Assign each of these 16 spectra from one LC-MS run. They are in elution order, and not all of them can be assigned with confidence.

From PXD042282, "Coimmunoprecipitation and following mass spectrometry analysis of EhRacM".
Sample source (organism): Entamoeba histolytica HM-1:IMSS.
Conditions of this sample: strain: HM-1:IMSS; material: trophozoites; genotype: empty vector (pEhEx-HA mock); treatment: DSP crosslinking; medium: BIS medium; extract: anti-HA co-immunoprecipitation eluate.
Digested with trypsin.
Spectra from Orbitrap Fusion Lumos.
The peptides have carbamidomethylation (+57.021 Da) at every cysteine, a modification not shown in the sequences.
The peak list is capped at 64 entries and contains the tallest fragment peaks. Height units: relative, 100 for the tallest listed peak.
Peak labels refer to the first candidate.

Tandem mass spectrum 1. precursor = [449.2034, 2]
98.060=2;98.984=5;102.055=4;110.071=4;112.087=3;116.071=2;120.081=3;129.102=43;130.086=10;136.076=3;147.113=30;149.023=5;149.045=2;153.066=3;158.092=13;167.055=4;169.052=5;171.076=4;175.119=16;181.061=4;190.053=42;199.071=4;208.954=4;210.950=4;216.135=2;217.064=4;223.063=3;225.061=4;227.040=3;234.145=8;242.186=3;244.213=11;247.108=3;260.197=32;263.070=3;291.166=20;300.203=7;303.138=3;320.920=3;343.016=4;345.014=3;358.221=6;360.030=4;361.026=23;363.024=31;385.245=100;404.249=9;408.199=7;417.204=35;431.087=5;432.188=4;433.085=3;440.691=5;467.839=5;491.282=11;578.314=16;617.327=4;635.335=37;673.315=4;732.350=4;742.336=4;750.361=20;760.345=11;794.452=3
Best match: unassigned

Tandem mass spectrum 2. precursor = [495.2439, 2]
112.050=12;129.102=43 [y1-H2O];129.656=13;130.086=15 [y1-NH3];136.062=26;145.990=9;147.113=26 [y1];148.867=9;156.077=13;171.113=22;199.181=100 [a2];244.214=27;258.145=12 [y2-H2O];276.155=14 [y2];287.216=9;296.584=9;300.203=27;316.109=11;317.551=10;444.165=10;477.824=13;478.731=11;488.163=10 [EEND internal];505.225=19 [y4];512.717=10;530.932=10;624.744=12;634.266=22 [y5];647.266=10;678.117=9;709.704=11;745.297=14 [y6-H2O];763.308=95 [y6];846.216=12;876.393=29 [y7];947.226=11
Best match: IIEENDEK [near certain, 99%]

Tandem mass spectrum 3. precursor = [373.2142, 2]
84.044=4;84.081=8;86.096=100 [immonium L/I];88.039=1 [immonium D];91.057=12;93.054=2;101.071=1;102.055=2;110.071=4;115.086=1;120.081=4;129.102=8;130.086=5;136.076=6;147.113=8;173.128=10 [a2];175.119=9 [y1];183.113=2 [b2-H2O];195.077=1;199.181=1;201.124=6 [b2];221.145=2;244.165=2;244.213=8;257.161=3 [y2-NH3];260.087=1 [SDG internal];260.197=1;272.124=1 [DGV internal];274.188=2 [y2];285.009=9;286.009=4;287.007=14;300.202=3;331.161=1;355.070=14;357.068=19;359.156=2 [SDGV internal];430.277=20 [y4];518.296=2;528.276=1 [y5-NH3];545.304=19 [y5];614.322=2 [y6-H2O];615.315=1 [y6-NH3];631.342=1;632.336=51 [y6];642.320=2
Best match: ISDGVVR [very likely, 90%]

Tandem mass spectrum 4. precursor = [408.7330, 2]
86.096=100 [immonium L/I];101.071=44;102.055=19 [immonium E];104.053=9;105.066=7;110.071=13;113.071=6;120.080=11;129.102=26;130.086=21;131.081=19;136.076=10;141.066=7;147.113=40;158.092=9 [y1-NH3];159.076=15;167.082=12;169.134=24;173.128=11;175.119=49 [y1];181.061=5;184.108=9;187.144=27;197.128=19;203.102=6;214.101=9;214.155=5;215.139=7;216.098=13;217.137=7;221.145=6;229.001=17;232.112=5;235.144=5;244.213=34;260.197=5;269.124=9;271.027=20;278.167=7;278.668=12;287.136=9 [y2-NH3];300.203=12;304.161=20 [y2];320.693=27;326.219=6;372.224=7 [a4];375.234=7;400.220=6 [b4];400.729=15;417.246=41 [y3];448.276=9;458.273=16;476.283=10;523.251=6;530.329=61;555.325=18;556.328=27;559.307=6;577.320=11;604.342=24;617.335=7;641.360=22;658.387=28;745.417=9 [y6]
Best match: AEKAIER [toss-up, 55%]

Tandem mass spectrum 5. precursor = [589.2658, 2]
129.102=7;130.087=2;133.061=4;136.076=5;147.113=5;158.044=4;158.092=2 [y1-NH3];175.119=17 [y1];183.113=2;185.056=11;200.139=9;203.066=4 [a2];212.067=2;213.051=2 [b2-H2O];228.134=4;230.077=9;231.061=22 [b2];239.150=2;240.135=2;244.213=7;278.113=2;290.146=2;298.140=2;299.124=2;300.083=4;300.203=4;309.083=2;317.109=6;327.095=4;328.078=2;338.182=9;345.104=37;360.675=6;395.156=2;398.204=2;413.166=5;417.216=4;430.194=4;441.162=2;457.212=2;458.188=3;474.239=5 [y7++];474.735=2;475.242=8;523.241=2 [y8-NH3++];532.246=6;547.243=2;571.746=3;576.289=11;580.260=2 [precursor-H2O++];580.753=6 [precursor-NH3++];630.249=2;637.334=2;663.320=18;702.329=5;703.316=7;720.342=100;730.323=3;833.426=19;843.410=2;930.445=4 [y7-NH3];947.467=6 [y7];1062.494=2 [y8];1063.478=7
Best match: DDKECQNLR [long shot, 30%]

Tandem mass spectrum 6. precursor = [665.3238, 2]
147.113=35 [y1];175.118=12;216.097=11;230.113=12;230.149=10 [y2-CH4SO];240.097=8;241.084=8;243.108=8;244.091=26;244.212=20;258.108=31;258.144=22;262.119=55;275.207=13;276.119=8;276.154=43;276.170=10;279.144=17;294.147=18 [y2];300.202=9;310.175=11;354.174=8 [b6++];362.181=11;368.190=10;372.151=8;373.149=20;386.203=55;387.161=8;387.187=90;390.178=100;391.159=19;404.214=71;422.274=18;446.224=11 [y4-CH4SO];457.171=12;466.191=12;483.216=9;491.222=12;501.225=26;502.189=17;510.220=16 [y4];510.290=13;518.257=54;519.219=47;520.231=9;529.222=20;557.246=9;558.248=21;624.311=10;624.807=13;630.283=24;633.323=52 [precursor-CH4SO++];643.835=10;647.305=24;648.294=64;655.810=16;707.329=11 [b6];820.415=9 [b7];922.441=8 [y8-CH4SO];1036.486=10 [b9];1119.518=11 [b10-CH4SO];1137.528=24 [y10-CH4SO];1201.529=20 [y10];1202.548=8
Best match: KSQESFISEM[Oxidation]K [toss-up, 45%]

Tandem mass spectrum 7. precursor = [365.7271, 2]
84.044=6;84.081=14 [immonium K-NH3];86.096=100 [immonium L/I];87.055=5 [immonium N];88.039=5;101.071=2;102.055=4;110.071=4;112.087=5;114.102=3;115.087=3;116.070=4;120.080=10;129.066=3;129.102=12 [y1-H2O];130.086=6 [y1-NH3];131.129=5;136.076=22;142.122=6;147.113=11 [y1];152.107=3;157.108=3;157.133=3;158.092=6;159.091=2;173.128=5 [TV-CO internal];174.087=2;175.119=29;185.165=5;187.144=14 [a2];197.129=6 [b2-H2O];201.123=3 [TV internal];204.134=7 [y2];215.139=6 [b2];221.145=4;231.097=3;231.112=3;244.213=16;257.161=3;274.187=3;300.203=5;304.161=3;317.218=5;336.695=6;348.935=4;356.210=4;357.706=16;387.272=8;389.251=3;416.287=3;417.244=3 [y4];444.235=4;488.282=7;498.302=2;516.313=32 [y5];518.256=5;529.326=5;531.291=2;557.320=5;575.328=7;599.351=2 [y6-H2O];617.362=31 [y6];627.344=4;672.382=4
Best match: LTVVNGK [likely, 80%]

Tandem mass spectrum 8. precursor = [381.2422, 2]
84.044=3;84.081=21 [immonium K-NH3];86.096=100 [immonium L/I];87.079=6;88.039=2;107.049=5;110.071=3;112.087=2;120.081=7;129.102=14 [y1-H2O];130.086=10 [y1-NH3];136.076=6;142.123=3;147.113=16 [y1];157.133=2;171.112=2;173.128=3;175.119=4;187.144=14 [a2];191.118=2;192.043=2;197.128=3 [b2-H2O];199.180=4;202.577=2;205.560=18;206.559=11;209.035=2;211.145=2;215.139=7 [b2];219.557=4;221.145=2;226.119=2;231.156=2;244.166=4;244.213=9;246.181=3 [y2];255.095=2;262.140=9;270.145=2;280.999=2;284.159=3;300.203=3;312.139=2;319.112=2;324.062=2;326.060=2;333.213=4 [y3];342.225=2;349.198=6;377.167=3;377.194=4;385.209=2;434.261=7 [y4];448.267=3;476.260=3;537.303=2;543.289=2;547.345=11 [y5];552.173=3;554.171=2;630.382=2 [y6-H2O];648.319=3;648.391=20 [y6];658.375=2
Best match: ITLTSVK [near certain, 98%]

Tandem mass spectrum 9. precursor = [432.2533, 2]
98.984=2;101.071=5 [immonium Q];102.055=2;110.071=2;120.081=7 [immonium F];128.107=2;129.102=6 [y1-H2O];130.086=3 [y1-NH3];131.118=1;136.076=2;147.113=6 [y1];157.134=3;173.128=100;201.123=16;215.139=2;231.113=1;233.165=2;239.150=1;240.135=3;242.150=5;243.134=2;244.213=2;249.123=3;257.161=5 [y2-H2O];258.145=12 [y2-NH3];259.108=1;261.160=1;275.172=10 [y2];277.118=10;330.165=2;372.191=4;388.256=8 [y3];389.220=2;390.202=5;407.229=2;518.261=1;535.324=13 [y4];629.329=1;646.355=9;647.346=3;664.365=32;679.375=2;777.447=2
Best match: INTFIQK [likely, 80%]

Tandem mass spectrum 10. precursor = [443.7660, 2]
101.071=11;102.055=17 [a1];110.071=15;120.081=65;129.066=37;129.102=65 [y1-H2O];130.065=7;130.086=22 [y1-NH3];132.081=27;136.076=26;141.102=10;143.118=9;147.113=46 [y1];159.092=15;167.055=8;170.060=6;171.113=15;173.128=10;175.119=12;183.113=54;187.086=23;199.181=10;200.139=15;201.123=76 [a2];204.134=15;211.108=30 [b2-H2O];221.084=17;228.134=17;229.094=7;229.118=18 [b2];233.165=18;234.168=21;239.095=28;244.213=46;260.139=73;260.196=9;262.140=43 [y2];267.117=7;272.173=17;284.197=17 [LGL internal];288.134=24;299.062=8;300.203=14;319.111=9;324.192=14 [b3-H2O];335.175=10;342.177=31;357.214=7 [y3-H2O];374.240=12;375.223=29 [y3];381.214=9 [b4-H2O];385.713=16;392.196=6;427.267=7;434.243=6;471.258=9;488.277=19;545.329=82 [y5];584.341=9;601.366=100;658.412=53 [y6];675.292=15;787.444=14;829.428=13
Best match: EVLGLIDK [very likely, 90%]

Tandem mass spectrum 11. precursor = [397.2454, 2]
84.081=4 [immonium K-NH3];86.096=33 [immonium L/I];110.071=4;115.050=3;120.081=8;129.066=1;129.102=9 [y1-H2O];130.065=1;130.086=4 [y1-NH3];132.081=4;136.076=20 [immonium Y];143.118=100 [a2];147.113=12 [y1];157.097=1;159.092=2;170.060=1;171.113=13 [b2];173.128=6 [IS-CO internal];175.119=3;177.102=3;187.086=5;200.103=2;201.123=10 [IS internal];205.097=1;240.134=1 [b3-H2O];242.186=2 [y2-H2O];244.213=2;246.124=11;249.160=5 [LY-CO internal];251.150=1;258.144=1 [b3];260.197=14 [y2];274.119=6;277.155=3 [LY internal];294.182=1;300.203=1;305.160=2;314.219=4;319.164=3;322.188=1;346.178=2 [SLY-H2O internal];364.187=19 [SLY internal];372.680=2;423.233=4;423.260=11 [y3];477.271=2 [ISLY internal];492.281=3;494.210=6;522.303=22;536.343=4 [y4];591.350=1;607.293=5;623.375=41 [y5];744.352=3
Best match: GISLYLK [very likely, 85%]

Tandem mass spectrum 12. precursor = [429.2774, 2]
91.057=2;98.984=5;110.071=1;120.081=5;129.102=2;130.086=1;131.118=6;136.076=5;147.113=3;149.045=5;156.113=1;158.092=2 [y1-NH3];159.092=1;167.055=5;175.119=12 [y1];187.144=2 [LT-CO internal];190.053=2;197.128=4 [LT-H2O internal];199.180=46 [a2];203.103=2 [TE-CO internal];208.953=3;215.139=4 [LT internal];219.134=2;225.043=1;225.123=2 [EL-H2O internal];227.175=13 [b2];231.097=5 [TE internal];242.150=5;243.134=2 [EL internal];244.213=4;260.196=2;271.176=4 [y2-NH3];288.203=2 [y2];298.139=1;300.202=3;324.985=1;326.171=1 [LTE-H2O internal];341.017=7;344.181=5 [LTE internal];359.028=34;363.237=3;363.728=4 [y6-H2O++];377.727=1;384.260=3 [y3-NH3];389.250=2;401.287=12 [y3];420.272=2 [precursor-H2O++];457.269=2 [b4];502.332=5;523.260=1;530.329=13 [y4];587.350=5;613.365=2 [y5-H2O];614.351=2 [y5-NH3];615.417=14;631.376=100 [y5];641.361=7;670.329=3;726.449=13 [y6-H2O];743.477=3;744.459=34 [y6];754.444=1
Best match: ILTELLR [near certain, 98%]

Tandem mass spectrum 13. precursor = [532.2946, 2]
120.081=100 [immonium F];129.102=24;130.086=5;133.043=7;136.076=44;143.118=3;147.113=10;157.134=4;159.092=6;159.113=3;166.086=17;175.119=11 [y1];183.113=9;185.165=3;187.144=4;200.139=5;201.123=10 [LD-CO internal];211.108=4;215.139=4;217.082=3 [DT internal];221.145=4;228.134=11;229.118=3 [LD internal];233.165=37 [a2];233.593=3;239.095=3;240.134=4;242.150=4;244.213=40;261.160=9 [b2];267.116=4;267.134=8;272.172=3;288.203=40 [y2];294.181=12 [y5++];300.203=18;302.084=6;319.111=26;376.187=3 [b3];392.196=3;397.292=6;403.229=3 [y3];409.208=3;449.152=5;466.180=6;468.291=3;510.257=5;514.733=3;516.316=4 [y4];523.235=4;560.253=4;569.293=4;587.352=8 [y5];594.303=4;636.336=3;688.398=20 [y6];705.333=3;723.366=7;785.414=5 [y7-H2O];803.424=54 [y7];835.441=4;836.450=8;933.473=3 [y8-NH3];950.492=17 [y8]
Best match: LFDTALDIR [near certain, 99%]

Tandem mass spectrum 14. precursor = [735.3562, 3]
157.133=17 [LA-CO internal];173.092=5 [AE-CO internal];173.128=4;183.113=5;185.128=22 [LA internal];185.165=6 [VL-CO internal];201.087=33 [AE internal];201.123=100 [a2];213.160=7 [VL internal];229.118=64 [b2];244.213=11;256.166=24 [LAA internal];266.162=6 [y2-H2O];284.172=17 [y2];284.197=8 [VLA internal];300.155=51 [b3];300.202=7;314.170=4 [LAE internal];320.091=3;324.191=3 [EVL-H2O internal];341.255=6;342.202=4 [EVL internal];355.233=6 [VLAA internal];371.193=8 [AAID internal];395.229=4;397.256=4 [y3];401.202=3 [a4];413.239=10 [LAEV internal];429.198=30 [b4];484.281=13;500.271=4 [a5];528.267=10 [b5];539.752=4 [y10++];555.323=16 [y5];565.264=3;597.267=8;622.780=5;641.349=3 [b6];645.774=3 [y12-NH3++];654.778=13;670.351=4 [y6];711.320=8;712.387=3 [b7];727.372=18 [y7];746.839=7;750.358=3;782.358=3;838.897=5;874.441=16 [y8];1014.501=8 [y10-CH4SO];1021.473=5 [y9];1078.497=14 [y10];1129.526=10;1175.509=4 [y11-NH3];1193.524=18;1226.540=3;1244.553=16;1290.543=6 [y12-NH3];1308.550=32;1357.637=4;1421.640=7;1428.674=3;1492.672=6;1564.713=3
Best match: DLAEVLAAIDNGM[Oxidation]FGDASIHK with an M+1 precursor [very likely, 90%]

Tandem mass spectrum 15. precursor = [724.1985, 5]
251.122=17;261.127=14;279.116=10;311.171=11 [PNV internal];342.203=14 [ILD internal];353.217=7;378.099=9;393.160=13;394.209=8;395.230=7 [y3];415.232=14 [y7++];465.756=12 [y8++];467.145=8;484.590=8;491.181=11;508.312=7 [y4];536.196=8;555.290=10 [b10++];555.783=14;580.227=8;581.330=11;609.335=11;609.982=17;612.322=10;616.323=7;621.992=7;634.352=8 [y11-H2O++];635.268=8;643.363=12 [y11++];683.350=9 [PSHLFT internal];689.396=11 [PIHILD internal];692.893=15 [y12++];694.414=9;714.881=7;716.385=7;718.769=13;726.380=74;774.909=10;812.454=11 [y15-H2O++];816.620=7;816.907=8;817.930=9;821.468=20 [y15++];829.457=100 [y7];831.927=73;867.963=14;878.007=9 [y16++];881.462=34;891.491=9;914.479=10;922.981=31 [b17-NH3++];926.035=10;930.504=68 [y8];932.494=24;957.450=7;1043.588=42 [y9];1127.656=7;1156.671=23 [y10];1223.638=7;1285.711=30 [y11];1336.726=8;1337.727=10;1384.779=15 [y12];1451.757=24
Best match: YANGEVKPIHILDPNVTLGTVVELLTPSHLFTK with an M+1 precursor [very likely, 90%]

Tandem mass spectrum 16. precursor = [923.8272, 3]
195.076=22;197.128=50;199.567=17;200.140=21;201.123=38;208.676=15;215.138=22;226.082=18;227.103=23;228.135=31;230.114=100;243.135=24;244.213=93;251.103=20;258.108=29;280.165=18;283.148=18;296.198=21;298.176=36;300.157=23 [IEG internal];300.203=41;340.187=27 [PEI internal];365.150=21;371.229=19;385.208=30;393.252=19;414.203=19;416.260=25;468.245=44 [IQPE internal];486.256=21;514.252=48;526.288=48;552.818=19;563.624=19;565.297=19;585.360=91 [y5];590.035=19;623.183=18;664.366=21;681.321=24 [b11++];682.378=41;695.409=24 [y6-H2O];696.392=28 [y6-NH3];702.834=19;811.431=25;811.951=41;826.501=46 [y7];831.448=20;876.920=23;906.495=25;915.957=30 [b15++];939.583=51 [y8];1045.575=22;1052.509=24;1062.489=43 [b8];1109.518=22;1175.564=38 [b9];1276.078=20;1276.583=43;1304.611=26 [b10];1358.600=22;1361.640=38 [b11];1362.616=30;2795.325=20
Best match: EYLYEHNIIEGIENLLIQPEIVK [very likely, 90%]